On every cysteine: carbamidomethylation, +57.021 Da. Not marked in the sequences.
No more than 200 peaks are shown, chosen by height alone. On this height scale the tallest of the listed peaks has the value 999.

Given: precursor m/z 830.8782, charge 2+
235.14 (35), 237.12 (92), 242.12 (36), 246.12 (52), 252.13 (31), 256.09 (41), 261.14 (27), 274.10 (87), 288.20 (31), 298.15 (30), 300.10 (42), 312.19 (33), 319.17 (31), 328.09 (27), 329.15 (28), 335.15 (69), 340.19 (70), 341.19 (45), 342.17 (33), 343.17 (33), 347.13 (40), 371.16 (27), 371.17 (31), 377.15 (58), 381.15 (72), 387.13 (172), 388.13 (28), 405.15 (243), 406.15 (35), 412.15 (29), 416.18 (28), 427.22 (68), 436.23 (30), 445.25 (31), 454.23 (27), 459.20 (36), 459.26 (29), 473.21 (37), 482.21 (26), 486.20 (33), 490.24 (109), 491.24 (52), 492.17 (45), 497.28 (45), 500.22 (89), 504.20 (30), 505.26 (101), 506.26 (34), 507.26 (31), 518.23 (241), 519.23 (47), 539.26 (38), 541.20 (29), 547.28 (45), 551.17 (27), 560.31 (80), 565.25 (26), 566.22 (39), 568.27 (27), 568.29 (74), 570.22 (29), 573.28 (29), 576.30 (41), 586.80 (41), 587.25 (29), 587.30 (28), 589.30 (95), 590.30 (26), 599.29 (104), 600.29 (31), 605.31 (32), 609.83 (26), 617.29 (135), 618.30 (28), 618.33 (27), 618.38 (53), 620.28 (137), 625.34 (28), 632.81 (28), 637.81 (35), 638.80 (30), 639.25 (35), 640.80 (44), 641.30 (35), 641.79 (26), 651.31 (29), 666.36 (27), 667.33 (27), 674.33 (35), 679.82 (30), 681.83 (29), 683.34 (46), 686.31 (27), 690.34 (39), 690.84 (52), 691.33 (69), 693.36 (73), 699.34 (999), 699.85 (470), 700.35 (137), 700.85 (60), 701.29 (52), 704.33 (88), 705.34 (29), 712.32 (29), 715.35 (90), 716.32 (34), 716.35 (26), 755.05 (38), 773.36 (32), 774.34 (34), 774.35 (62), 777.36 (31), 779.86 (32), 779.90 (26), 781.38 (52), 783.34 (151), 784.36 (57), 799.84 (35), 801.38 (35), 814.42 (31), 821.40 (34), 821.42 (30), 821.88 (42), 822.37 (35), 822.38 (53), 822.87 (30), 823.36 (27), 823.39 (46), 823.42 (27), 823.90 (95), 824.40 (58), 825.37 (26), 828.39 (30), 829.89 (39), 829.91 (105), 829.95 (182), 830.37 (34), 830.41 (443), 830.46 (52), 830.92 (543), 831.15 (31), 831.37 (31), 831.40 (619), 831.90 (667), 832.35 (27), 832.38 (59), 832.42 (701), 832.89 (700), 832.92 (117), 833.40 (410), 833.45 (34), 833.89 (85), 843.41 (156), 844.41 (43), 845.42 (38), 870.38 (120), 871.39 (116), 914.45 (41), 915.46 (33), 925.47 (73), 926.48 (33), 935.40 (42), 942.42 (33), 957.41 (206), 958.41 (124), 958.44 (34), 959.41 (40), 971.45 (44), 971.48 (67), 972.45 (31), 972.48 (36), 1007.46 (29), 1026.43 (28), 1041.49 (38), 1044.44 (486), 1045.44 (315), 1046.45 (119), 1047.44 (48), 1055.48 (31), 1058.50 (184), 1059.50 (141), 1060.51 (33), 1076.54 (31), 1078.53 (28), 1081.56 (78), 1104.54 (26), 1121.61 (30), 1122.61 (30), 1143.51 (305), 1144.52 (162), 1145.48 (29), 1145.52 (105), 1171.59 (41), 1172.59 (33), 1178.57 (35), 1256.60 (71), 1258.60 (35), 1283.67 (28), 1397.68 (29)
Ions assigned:
335.15 y2
505.26 y4
620.28 y5
783.34 y6
870.38 y7
957.41 y8
1044.44 y9
1143.51 y10
1256.60 y11
773.36 y14^2+
274.10 b3
405.15 b4
518.23 b5
617.29 b6
704.33 b7
1026.43 y9-18
256.09 b3-18
387.13 b4-18
500.22 b5-18
599.29 b6-18
686.31 b7-18
377.15 a4
490.24 a5
589.30 a6
822.37 p-17^2+
445.25 int(TMIV)
388.13 b4-18 isotope
491.24 a5 isotope
506.26 y4 isotope
519.23 b5 isotope
590.30 a6 isotope
600.29 b6-18 isotope
618.30 b6 isotope
705.34 b7 isotope
822.87 p-17^2+ isotope
871.39 y7 isotope
958.41 y8 isotope
959.41 y8 2nd isotope
1045.44 y9 isotope
1046.45 y9 2nd isotope
1144.52 y10 isotope
1145.52 y10 2nd isotope
Peptide candidates:
- DGTMIVSSSYDGLCR [highly likely, 90%]
Monoisotopic mass: 1659.7233 Da
Intensity explained: 27%
Cleavages seen: 11 of 14
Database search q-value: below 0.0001
Observed mass: 1659.742 Da
Order not fixed by the main ion series: G2-T3, G12-L13, C14-R15

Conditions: The origin of the sample is Adineta vaga. Proteins were proteolysed with trypsin. Run on timsTOF Pro.